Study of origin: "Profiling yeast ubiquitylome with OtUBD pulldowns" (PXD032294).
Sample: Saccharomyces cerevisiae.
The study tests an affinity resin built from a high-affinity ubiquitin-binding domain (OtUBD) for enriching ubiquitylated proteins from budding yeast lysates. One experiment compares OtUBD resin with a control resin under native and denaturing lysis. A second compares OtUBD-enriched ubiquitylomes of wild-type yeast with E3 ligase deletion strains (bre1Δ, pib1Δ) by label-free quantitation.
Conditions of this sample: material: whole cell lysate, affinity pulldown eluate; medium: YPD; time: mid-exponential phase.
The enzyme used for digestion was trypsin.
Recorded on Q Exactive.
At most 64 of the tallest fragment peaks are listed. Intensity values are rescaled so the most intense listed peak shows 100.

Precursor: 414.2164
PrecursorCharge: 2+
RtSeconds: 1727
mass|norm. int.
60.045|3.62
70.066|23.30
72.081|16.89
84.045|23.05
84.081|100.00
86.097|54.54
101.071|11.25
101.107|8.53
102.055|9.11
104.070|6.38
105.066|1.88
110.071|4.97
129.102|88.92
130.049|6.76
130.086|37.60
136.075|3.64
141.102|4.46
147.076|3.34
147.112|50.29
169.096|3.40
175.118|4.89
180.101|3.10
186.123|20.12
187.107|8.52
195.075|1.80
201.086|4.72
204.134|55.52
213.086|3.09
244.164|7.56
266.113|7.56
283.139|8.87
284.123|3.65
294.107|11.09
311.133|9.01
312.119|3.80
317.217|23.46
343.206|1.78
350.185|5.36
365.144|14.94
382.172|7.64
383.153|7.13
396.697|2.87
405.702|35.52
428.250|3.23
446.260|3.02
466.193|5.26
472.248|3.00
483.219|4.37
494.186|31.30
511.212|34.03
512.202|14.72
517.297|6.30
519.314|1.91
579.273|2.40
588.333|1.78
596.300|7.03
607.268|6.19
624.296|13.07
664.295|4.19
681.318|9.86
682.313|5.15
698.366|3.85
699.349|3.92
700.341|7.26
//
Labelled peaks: 84.045: E-H2O immonium; 84.081: K-NH3 immonium; 86.097: L/I immonium; 101.107: K immonium; 102.055: E immonium; 129.102: y(1)-H2O; 130.086: y(1)-NH3; 136.075: Y immonium; 147.112: y(1); 186.123: y(2)-H2O; 187.107: y(2)-NH3; 201.086: int AE; 204.134: y(2); 283.139: a(2); 317.217: y(3); 382.172: b(3); 405.702: prec-NH3^2; 428.250: y(4)-H2O; 446.260: y(4); 483.219: a(4); 511.212: b(4); 517.297: y(5); 624.296: b(5); 681.318: b(6)
Suggested sequence: YFAELGK
Confidence: 98%
Not ruled out: none found
Formula: C40H58N8O11
Theoretical neutral mass: 826.4225 Da
Precursor error: -5.1 ppm
Protein match: ADP-ribosylation factor GTPase-activating protein GCS1 (GCS1, P35197)
Protein's organism: Saccharomyces cerevisiae
Neutral mass: 826.418 Da
Order not shown by the fragments: Y1-F2